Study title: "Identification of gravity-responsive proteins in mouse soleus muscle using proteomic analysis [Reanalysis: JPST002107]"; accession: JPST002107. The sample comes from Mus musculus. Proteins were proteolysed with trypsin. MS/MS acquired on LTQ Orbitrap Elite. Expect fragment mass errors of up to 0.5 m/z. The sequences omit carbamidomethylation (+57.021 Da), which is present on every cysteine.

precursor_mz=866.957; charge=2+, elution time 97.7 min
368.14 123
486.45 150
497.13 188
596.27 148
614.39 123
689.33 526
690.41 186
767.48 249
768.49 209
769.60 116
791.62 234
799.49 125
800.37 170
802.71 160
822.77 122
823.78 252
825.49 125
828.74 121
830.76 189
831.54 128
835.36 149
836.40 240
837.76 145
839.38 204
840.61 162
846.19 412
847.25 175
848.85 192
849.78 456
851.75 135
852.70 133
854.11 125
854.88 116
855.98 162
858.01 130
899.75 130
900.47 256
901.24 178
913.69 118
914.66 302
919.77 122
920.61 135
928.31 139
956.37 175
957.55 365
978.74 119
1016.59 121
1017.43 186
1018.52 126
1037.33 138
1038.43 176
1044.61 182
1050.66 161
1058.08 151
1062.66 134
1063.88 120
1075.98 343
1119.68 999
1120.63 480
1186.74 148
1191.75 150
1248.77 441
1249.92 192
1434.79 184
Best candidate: unidentified